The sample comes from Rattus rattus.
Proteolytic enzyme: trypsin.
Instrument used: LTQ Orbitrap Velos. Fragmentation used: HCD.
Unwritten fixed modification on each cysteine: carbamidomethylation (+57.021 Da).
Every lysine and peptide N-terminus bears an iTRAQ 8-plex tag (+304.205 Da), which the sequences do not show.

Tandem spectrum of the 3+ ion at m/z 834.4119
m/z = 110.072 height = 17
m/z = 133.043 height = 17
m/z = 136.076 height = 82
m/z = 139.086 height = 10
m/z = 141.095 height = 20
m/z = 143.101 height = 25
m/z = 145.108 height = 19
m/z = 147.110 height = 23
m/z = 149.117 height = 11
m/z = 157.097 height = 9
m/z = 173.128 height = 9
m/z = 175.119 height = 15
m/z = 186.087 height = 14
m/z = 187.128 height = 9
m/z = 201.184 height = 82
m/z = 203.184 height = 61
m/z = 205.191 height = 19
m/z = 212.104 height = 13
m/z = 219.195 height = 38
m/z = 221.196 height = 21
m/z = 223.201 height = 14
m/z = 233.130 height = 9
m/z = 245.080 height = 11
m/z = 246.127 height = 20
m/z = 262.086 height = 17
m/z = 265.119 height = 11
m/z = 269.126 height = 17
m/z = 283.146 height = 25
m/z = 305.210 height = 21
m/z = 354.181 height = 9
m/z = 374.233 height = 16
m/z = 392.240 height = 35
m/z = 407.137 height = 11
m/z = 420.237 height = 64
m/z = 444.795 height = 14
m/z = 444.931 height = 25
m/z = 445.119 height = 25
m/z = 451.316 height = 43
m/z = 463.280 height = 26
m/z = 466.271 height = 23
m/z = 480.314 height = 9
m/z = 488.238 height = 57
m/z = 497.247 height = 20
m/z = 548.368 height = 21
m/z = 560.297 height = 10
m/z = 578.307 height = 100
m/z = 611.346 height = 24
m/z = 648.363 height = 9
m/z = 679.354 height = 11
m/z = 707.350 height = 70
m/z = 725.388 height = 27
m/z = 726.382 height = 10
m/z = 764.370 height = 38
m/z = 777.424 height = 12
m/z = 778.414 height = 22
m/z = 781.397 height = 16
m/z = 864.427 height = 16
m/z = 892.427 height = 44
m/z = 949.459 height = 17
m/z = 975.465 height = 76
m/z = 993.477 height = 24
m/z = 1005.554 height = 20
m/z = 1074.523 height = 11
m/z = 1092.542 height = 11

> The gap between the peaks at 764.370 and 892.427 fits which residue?
The peaks are 128.057 apart, matching glutamine (Q) with residue mass 128.059.

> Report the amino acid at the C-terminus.
Lysine, symbol K.

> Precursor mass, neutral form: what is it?
That works out to 2500.214 Da: (m/z − 1.00728) × 3.

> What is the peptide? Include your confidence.
SADEGQTVFYTCINCK, confident

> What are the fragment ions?
451.316 is y1 +K; 611.346 is y2 +C; 725.388 is y3 +N; 392.240 is b1 +S; 463.280 is b2 +A; 578.307 is b3 +D; 707.350 is b4 +E; 764.370 is b5 +G; 892.427 is b6 +Q; 993.477 is b7 +T; 1092.542 is b8 +V; 560.297 is b3-H2O; 975.465 is b7-H2O; 1074.523 is b8-H2O; 679.354 is a4; 864.427 is a6; 133.043 is Imm-C(cam); 136.076 is Imm-Y; 305.210 is intact tag; 726.382 is y3 iso1